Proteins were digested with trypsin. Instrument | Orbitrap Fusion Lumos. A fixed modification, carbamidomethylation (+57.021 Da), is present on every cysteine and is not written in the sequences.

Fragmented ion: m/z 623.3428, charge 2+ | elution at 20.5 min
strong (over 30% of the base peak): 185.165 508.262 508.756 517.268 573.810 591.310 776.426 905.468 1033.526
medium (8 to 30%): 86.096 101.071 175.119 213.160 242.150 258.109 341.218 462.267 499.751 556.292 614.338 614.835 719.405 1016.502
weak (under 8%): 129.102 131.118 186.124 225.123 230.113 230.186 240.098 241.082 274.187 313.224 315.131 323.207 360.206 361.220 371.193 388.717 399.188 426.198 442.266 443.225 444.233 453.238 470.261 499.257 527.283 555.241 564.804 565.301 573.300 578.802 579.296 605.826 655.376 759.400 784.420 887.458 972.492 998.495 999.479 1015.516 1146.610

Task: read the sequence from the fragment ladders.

For precursor m/z 623.3428 and charge 2+: neutral mass 1244.671 Da.

y ladder, starting at 19.018 for water plus a proton, read from the C-terminus:
y1 175.119: +156.101 = R
y2 274.187: +99.068 = V
y3 361.220: +87.033 = S
y4 462.267: +101.047 = T
y5 591.310: +129.043 = E
y6 719.405: +128.095 = K
y7 776.426: +57.021 = G
y8 905.468: +129.042 = E
y9 1033.526: +128.058 = Q
y10 1146.610: +113.084 = L/I
From the final y ion to the full peptide (MH+): 99.07 = V

b ions, from the N-terminus, starting at a proton (1.007):
b2 213.160: +212.153 = maybe L/I + V; order not shown
b3 341.218: +128.058 = Q
b4 470.261: +129.043 = E
b5 527.283: +57.022 = G
b6 655.376: +128.093 = K
b7 784.420: +129.044 = E
b9 972.492: +188.072 = maybe G + M, or S + T; order not shown
Difference between MH+ less water and the last b ion: 255.18 = maybe R + V; order not shown

VLQEGKETSVR is the matched peptide, and its calculated mass is 1244.672 Da. The ladders do not distinguish L from I.

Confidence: confident
Peak labels: 86.096 is imm L/I | 101.071 is imm Q | 175.119 is y1 | 185.165 is a2 | 186.124 is int GK | 213.160 is b2 | 230.113 is int QE-CO | 240.098 is int QE-H2O | 242.150 is int LQ | 258.109 is int QE | 274.187 is y2 | 313.224 is a3 | 315.131 is int QEG | 323.207 is b3-H2O | 341.218 is b3 | 360.206 is y6²⁺ | 361.220 is y3 | 371.193 is int LQE | 388.717 is y7²⁺ | 442.266 is a4 | 443.225 is int QEGK | 444.233 is y8-H2O²⁺ | 453.238 is y8²⁺ | 462.267 is y4 | 470.261 is b4 | 508.262 is y9-H2O²⁺ | 508.756 is y9-NH3²⁺ | 517.268 is y9²⁺ | 527.283 is b5 | 564.804 is y10-H2O²⁺ | 565.301 is y10-NH3²⁺ | 573.300 is y5-H2O | 573.810 is y10²⁺ | 591.310 is y5 | 614.338 is prec-H2O²⁺ | 614.835 is prec-NH3²⁺ | 655.376 is b6 | 719.405 is y6 | 759.400 is y7-NH3 | 776.426 is y7 | 784.420 is b7 | 887.458 is y8-H2O | 905.468 is y8 | 972.492 is b9 | 1015.516 is y9-H2O | 1016.502 is y9-NH3 | 1033.526 is y9 | 1146.610 is y10